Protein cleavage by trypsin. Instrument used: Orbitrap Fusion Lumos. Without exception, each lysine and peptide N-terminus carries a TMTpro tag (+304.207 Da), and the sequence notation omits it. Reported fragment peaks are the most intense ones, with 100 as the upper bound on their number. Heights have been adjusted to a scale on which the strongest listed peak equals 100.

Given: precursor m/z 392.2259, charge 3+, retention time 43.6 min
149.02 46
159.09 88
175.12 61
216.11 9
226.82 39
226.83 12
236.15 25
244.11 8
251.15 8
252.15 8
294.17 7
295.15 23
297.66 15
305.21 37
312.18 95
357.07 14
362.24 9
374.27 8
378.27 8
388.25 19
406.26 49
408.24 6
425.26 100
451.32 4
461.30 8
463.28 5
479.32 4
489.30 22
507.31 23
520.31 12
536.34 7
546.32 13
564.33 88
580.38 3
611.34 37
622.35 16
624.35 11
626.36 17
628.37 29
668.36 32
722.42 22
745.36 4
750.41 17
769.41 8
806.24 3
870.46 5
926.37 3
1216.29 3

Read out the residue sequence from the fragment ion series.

In neutral form, the 3+ precursor at m/z 392.2259 has a mass of 1173.656 Da.

y series (read from the C-terminus; start 19.018, water plus a proton):
y1 175.12: +156.10 = R
y2 312.18: +137.06 = H
y3 425.26: +113.08 = L/I
y4 611.34: +186.08 = W
y5 668.36: +57.02 = G
y6 769.41: +101.05 = T
Spacing between the final y ion and MH+: 405.25 = T with the terminal +304.21

b series, read from the N-terminus, beginning at a proton (1.007):
b1 406.26: +405.25 = T with the terminal +304.21
b2 507.31: +101.05 = T
b3 564.33: +57.02 = G
b4 750.41: +186.08 = W
Gap from the last b ion to MH+ - H2O: 406.24 = a gap (residues unknown)

Peptide: TTGWIHR | calculated mass: 1173.658 Da. The masses do not tell L from I, so that choice is not read from the ladders.

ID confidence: 0.99
Assigned peaks: 425.26 (y3), 312.18 (y2), 159.09 (Imm-W), 564.33 (b3), 175.12 (y1), 406.26 (b1), 611.34 (y4), 305.21 (tag ion), 668.36 (y5), 295.15 (y2-NH3), 507.31 (b2), 489.30 (b2-H2O), 722.42 (a4), 750.41 (b4), 297.66 (y4-NH3^2+), 546.32 (b3-H2O), 216.11 (internal GW-CO), 769.41 (y6), 251.15 (internal IH), 378.27 (a1), 244.11 (internal GW), 294.17 (y2-H2O), 536.34 (a3), 408.24 (y3-NH3), 479.32 (a2)